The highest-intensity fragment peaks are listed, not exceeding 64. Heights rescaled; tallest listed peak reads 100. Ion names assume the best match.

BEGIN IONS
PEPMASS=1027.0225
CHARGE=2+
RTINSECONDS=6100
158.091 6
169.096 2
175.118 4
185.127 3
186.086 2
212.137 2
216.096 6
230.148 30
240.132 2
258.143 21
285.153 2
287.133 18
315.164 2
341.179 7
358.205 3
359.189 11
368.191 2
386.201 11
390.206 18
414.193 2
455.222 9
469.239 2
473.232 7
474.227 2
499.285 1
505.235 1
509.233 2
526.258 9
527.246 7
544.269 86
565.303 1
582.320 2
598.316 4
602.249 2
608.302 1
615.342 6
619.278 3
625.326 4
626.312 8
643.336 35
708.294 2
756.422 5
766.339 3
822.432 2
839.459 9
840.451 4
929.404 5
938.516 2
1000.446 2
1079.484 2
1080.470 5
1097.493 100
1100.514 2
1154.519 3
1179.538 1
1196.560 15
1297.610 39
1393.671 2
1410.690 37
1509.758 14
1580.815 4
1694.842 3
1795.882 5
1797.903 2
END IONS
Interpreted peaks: 1097.493 (y(9)+), 544.269 (b(5)+), 1297.610 (y(11)+), 1410.690 (y(12)+), 643.336 (b(6)+), 230.148 (a(2)+), 258.143 (b(2)+), 390.206 (y(3)+), 287.133 (internal TNA), 1196.560 (y(10)+), 1509.758 (y(13)+), 386.201 (internal VTNA), 359.189 (b(3)+), 526.258 (b(5)-H2O+), 455.222 (b(4)-H2O+), 839.459 (b(8)-H2O+), 626.312 (b(6)-NH3+), 473.232 (b(4)+), 341.179 (b(3)-H2O+), 527.246 (b(5)-NH3+), 216.096 (internal TN), 158.091 (y(1)-NH3+), 615.342 (a(6)+), 756.422 (b(7)+), 1080.470 (y(9)-NH3+), 1795.882 (y(16)+), 929.404 (y(7)+), 175.118 (y(1)+), 625.326 (b(6)-H2O+), 766.339 (y(6)+), 1694.842 (y(15)+), 619.278 (y(5)+), 285.153 (internal NAV), 1079.484 (y(9)-H2O+), 708.294 (internal PAYFND), 169.096 (internal PA), 938.516 (b(9)-H2O+), 240.132 (b(2)-H2O+), 602.249 (y(5)-NH3+), 1000.446 (y(8)+), 186.086 (internal NA), 315.164 (internal VTN), 1393.671 (y(12)-NH3+), 1179.538 (y(10)-NH3+), 505.235 (y(4)+)
Best candidate: (cam)-TVTNAVITVPAYFNDSQR (tentative, 40%)
Measured neutral mass: 2052.030 Da

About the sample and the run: Source organism: Acyrthosiphon pisum. Peptides were produced with trypsin as the protease. Recorded on Q Exactive.